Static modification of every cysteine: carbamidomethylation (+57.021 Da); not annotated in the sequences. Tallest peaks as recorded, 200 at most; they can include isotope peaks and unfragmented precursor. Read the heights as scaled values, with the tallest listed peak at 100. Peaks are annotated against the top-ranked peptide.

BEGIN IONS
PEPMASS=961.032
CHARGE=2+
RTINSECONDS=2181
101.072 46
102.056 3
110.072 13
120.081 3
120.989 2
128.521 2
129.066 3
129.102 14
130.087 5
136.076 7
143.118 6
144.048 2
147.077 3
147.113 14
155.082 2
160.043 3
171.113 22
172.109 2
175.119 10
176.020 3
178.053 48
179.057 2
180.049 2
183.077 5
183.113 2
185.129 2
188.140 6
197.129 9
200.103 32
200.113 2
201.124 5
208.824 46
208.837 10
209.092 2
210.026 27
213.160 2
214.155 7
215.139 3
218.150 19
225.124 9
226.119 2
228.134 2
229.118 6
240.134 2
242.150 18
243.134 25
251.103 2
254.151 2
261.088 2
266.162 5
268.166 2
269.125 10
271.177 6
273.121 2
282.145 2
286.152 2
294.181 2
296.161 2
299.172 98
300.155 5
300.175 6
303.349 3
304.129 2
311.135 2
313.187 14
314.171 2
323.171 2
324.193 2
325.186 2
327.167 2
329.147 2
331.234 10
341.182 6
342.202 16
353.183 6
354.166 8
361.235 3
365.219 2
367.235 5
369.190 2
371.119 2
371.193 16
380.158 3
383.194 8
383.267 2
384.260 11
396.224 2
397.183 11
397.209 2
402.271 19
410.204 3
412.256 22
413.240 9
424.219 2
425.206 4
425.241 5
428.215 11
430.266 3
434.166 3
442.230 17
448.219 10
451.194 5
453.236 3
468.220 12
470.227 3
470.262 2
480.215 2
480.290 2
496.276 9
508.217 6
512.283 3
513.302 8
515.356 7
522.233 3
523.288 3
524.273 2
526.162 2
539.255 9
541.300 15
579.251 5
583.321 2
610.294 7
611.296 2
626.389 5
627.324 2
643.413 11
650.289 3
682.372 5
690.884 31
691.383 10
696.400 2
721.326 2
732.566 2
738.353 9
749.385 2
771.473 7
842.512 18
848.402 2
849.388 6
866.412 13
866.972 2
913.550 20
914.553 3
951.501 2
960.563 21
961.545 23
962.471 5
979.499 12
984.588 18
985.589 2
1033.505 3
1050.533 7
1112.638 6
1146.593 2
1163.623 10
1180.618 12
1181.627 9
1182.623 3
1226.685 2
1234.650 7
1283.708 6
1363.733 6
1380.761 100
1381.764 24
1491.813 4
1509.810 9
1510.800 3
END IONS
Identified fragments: 147.113 [y1 +K] | 218.150 [y2 +A] | 331.234 [y3 +L] | 402.271 [y4 +A] | 515.356 [y5 +I] | 643.413 [y6 +Q] | 771.473 [y7 +Q] | 842.512 [y8 +A] | 913.550 [y9 +A] | 984.588 [y10 +A] | 1112.638 [y11 +Q] | 1226.685 [y12 +N] | 1283.708 [y13 +G] | 1380.761 [y14 +P] | 690.884 [y14++] | 1509.810 [y15 +E] | 171.113 [b2 +VA] | 299.172 [b3 +Q] | 412.256 [b4 +L] | 541.300 [b5 +E] | 129.102 [y1-H2O] | 130.087 [y1-NH3] | 201.124 [y2-NH3] | 384.260 [y4-H2O] | 626.389 [y6-NH3] | 1363.733 [y14-NH3] | 682.372 [y14-NH3++] | 866.972 [y17-H2O++] | 282.145 [b3-NH3] | 523.288 [b5-H2O] | 524.273 [b5-NH3] | 143.118 [a2] | 271.177 [a3] | 513.302 [a5] | 155.082 [internal-PG] | 172.109 [internal-AQ-CO] | 185.129 [internal-IA] | 200.103 [internal-AQ] | 214.155 [internal-QL-CO] | 215.139 [internal-LE-CO] | 225.124 [internal-LE-H2O] | 242.150 [internal-QL] | 243.134 [internal-LE] | 269.125 [internal-PGN] | 313.187 [internal-AQL] | 353.183 [internal-QLE-H2O] | 371.193 [internal-QLE] | 397.183 [internal-PGNQ] | 397.209 [internal-LEPG] | 442.230 [internal-AQLE] | 468.220 [internal-PGNQA] | 539.255 [internal-PGNQAA] | 101.072 [imm(Q)] | 102.056 [imm(E)] | 300.175 [b3 isotope] | 691.383 [y14++ isotope] | 914.553 [y9 isotope] | 985.589 [y10 isotope] | 1381.764 [y14 isotope]
Peptide call: VAQLEPGNQAAAQQIALAK [very high, 99%]
Modified residues: none
Chemical formula: C83H141N25O27
Share of listed intensity explained: 58%
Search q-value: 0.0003
Precursor neutral mass: 1920.049 Da
Order not shown by the fragments: V1-A2

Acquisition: The sample derives from Macrostomum lignano. Recorded for this sample: strain: DV1; material: tail tissue; extract: deglycosylated. Peptides were produced with trypsin as the protease. Fragment spectra were generated by HCD and measured on Q Exactive.